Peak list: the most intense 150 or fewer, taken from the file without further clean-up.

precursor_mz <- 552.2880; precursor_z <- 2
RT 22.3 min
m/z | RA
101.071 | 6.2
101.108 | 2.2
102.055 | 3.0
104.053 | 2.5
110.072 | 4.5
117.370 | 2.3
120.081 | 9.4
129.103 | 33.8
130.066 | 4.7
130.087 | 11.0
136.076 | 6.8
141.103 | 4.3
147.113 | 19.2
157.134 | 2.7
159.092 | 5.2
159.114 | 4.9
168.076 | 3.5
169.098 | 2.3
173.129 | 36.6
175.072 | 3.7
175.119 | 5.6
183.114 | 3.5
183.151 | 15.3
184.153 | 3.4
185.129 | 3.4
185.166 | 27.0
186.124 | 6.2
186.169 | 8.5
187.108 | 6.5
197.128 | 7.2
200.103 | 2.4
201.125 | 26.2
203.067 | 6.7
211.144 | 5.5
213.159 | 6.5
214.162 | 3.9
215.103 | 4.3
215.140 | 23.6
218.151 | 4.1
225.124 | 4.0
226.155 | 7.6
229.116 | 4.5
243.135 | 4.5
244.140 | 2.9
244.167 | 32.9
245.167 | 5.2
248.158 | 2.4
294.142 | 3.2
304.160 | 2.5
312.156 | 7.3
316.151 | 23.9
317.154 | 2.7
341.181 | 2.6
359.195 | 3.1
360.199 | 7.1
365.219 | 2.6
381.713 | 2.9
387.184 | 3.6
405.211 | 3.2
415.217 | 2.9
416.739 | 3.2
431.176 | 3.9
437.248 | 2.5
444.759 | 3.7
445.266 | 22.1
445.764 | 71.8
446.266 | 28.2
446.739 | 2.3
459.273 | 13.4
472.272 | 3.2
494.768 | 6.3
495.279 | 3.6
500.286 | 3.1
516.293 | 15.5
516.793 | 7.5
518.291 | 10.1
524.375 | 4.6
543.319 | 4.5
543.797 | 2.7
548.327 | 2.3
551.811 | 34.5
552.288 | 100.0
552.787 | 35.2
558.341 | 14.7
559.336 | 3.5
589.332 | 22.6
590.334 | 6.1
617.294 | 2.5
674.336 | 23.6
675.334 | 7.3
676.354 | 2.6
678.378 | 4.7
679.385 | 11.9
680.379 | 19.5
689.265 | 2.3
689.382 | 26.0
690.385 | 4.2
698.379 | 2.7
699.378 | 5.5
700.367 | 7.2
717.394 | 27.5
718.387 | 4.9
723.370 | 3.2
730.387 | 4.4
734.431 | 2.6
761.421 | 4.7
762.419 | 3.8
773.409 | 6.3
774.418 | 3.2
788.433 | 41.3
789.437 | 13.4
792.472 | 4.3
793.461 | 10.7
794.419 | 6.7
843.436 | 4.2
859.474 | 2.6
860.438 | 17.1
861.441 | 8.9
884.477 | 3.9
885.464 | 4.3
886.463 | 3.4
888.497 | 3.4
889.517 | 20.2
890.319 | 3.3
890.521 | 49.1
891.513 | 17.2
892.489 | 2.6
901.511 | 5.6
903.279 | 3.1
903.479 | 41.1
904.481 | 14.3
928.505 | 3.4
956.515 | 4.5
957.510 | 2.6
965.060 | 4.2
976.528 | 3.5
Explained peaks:
  175.119 y1 +R
  304.160 y2 +E
  405.211 y3 +T
  518.291 y4 +L
  589.332 y5 +A
  717.394 y6 +Q
  359.195 y6²⁺
  788.433 y7 +A
  901.511 y8 +L
  203.067 b2 +SD
  316.151 b3 +L
  387.184 b4 +A
  699.378 b7 +QAL
  500.286 y4-H2O
  700.367 y6-NH3
  884.477 y8-NH3
  175.072 a2
  552.288 p²⁺
  101.071 imm. Q
  102.055 imm. E
  317.154 b3 isotope
  552.787 p²⁺ isotope
  590.334 y5 isotope
  789.437 y7 isotope
Peptide: SDLAQALTER (90%)
PTMs: none; Molecular formula: C45H78N14O18; Theoretical neutral mass: 1102.5619 Da; Explained intensity: 25%; Backbone bonds with an ion: 8 of 9; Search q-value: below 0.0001; From protein: YtxH-like protein (DEACI_0706, A0A8S0XV74); Location: 40-49; Taxon: Acididesulfobacillus acetoxydans; Measured neutral mass: 1102.561 Da; Residues the ladder does not order: S1-D2

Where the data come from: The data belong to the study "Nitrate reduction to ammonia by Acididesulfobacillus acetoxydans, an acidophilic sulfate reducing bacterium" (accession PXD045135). The sample was obtained from Acididesulfobacillus acetoxydans. Sample conditions: strain: DSM 29876; material: cells; medium: anoxic basal medium with glycerol and yeast extract; time: mid-exponential phase; treatment: nitrate as electron acceptor (20 mM nitrate). Protease: trypsin. Acquisition details: instrument Orbitrap Exploris 480, fragmentation HCD.